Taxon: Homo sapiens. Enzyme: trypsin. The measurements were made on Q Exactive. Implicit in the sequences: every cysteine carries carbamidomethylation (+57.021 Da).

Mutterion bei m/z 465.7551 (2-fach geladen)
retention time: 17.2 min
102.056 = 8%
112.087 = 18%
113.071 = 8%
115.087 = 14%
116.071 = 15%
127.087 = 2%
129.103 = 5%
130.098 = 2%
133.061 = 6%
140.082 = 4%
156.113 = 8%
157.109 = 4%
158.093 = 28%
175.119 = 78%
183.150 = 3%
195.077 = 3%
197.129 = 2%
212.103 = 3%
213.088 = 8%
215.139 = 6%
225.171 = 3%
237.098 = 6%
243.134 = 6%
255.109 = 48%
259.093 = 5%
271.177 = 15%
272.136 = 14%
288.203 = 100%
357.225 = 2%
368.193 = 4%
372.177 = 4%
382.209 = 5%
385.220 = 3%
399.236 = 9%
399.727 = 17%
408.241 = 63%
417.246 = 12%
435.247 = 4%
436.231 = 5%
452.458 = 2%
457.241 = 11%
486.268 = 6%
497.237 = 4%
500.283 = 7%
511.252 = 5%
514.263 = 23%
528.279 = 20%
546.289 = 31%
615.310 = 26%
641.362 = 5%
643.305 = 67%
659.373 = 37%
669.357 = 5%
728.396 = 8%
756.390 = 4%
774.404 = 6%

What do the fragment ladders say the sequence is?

Given a precursor m/z of 465.7551 and a charge of 2+, the neutral mass equals 929.496 Da.

For the y series, read from the C-terminus and start from water plus a proton (19.018):
y1 175.119: +156.101 = R
y2 288.203: +113.084 = L/I
y3 417.246: +129.043 = E
y4 546.289: +129.043 = E
y5 659.373: +113.084 = L/I
Step from the last y ion to MH+: 271.13 = a gap consistent with D + R

Start at 1.007 (a proton) and follow the b series from the N-terminus:
b2 272.136: +271.129 = a gap consistent with D + R
b3 385.220: +113.084 = L/I
b4 514.263: +129.043 = E
b5 643.305: +129.042 = E
b6 756.390: +113.085 = L/I
Subtracting water and the last b ion from MH+: 156.10 = R

What the steps support is (271.129 Da)LEELR; they leave the rest open. Mass does not tell L from I, so L stands for either.

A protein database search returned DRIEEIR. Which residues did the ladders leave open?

Gap 271.129 -> DR (271.128)
Its calculated mass is 929.493 Da, and the precursor gives 929.496.

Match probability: 99%
Peak identities: 102.056 imm. E; 112.087 imm. R-17; 157.109 y1-18; 158.093 y1-17; 175.119 y1; 215.139 int IE-28; 243.134 int IE; 255.109 b2-17; 259.093 int EE; 271.177 y2-17; 272.136 b2; 288.203 y2; 357.225 a3; 368.193 b3-17; 372.177 int IEE; 385.220 b3; 399.236 y3-18; 399.727 y6-17(2+); 408.241 y6(2+); 417.246 y3; 457.241 p-17(2+); 486.268 a4; 497.237 b4-17; 514.263 b4; 528.279 y4-18; 546.289 y4; 615.310 a5; 641.362 y5-18; 643.305 b5; 659.373 y5; 728.396 a6; 756.390 b6